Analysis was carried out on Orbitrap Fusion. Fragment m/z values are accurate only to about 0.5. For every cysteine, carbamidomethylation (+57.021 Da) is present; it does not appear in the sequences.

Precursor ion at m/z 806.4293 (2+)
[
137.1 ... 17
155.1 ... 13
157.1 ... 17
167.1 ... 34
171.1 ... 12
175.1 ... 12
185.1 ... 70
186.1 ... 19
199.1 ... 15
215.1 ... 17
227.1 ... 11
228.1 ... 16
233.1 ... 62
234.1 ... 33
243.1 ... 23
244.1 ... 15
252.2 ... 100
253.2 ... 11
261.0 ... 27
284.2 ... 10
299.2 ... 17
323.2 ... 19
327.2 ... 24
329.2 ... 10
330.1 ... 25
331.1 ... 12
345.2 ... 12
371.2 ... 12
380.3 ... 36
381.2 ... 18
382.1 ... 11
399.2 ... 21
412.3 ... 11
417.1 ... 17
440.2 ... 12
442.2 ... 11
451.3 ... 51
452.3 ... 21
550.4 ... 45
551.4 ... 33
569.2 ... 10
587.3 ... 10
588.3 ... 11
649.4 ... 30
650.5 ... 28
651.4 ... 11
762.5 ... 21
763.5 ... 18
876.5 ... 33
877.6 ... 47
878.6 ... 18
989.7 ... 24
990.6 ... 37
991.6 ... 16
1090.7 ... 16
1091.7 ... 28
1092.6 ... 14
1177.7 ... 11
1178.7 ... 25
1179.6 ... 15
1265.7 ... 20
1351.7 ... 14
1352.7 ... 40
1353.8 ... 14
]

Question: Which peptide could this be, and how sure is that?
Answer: EMSSSTLNLVVAGAPK[+8.0142]
Est. probability: 99%
Other contenders: none

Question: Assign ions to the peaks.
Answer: 137.1 [y1-18] | 155.1 [y1] | 233.1 [a2] | 243.1 [b2-18] | 252.2 [y2] | 261.0 [b2] | 323.2 [y3] | 330.1 [b3-18] | 380.3 [y4] | 417.1 [b4-18] | 451.3 [y5] | 452.3 [y5 isotope] | 550.4 [y6] | 649.4 [y7] | 762.5 [y8] | 876.5 [y9] | 989.7 [y10] | 1090.7 [y11] | 1177.7 [y12] | 1351.7 [y14]

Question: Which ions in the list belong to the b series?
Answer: b2.

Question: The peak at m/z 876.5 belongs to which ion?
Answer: m/z 876.5 represents y9, namely the last 9 residues (NLVVAGAPK), charge 1+.

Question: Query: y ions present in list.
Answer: y1, y2, y3, y4, y5, y6, y7, y8, y9, y10, y11, y12 and y14.